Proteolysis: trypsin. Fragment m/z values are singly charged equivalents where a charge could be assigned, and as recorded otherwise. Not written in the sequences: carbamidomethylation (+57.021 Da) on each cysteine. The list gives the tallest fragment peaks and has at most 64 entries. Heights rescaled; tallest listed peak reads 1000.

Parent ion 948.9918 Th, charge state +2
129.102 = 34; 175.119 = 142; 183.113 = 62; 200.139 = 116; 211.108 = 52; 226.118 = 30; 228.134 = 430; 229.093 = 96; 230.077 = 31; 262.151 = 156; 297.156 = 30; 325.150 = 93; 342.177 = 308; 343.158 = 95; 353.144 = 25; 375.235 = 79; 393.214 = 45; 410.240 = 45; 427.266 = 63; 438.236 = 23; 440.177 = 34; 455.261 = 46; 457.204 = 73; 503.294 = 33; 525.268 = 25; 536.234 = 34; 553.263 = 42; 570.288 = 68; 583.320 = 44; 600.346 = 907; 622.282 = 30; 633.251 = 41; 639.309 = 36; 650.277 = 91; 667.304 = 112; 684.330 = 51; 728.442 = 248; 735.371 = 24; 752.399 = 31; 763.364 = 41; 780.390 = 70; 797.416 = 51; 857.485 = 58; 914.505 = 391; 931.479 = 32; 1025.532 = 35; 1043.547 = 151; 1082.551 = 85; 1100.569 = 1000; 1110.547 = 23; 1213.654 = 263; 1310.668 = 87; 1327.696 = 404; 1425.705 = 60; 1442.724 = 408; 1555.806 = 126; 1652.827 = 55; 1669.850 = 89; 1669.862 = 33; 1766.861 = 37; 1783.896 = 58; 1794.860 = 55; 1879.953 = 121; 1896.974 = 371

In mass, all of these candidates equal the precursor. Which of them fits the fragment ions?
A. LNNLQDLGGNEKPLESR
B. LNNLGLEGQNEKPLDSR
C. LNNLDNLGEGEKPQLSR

C. A count of matched b and y ions gives 10 for A, 10 for B and 22 for C.

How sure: very strong
Identified fragments: y1 +R = 175.119, y2 +S = 262.151, y3 +L = 375.235, y4 +Q = 503.294, y5 +P = 600.346, y6 +K = 728.442, y7 +E = 857.485, y8 +G = 914.505, y9 +E = 1043.547, y10 +G = 1100.569, y11 +L = 1213.654, y12 +N = 1327.696, y13 +D = 1442.724, y14 +L = 1555.806, y15 +N = 1669.850, y16 +N = 1783.896, b2 +LN = 228.134, b3 +N = 342.177, b4 +L = 455.261, b5 +D = 570.288, b6 +N = 684.330, b7 +L = 797.416, y5-NH3 = 583.320, y9-H2O = 1025.532, y10-H2O = 1082.551, y12-NH3 = 1310.668, y13-NH3 = 1425.705, y15-NH3 = 1652.827, y16-NH3 = 1766.861, b2-NH3 = 211.108, b3-NH3 = 325.150, b4-NH3 = 438.236, b5-NH3 = 553.263, b6-NH3 = 667.304, b7-NH3 = 780.390, a2 = 200.139, a4 = 427.266, prec = 1896.974, internal PQ = 226.118, internal NN = 229.093, internal DN = 230.077, internal NNLD = 457.204